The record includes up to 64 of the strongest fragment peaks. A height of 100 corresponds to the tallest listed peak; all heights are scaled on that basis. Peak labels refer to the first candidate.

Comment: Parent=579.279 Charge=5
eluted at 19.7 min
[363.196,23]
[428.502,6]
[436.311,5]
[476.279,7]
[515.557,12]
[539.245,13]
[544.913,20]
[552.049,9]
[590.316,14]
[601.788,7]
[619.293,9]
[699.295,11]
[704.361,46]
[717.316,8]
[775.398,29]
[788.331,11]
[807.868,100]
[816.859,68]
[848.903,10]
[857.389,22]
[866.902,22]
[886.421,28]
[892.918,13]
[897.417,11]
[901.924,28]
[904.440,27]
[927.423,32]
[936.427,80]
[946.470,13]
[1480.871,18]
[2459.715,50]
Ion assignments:
  476.279 y(4)
  590.316 y(5) +N
  704.361 y(6) +N
  775.398 y(7) +A
  904.440 y(8) +E
  717.316 b(7)
  544.913 b(15)(3+)
  901.924 b(17)(2+) +VA
  886.421 y(8)-H2O
  699.295 b(7)-H2O
  807.868 b(15)-H2O(2+)
  857.389 b(16)-H2O(2+)
  892.918 b(17)-H2O(2+)
  936.427 b(18)-H2O(2+)
Putative peptide: ETDNSAVKPHSHEEAVASVEANNLSEK (90%)
Backbone bonds with an ion: 8 of 26
Observed mass: 2891.359 Da
Residues the ladder does not order: E1-V7, K8-A15, V16-A17, S18-V19, L24-K27

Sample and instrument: Species: Arabidopsis thaliana. Sample conditions: material: rosette leaf, StrepTactin affinity eluate. Proteins were cut into peptides with trypsin. The instrument was Q Exactive.